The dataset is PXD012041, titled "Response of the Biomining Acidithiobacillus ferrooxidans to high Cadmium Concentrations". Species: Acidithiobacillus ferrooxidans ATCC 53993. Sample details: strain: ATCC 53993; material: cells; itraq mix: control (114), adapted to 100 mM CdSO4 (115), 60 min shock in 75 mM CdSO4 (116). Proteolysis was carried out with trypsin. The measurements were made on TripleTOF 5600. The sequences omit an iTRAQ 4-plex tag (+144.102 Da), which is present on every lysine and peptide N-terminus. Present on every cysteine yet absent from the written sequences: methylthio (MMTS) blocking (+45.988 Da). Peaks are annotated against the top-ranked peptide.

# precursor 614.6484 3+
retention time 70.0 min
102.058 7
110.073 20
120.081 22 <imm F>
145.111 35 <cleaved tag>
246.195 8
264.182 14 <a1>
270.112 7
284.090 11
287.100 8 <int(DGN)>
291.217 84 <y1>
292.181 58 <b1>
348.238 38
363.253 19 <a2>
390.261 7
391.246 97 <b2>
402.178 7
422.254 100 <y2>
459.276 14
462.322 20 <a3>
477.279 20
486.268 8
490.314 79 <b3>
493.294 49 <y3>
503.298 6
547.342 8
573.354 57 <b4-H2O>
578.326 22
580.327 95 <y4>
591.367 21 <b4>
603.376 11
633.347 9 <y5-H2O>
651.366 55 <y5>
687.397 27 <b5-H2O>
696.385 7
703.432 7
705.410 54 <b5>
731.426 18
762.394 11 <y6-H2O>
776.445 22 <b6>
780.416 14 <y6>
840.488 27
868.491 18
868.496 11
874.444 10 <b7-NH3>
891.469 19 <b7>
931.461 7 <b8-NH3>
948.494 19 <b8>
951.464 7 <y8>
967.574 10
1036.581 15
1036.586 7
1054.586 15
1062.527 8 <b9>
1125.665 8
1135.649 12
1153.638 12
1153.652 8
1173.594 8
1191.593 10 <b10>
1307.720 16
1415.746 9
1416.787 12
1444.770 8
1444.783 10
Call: FVVTNADGNEASAMK, very strong, 99%
Modifications: only the fixed ones | Chemical formula: C73[13C]6H128N20[15N]2O26S | Error: +0.0 ppm | Share of listed intensity explained: 70% | Backbone bonds with an ion: 14 of 14